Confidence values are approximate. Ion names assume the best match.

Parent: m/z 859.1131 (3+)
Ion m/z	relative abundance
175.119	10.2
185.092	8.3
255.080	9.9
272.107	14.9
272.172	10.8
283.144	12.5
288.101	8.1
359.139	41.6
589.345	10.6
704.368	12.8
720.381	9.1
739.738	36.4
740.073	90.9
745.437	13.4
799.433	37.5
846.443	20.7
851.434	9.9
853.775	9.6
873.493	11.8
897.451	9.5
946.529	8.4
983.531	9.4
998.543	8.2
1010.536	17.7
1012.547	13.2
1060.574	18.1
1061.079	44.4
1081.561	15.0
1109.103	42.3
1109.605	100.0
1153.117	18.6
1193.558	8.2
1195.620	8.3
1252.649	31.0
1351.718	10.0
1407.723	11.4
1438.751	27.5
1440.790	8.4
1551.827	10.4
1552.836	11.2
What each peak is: 175.12 -> y1+, 272.11 -> b2+, 272.17 -> y2+, 359.14 -> b3+, 589.35 -> y5+, 739.74 -> y21+++, 740.07 -> y21+++ iso1, 745.44 -> y7+, 873.49 -> y8+, 946.53 -> y18++, 1060.57 -> y20++, 1061.08 -> y20++ iso1, 1109.10 -> y21++, 1109.61 -> y21++ iso1, 1195.62 -> y11+, 1252.65 -> y12+, 1351.72 -> y13+, 1438.75 -> y14+, 1551.83 -> y15+, 1552.84 -> y15+ iso1
Peptide call: C[+71.0371]PSPPMINLISVGGQHQGVFGLPR
Confidence: 75%
Other possibilities: -
Observed mass: 2574.317 Da

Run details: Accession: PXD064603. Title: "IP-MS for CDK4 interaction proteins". The sample was obtained from Homo sapiens. The sample: strain: HEK-293T; material: cells; genotype: Flag-CDK4 overexpression; treatment: anti-Flag immunoprecipitation; time: 48 h after transfection; extract: Flag M2-agarose pull-down, SDS-PAGE. Enzyme used for proteolysis: trypsin. The fragmentation method was HCD, and the measurements were made on Orbitrap Fusion Lumos.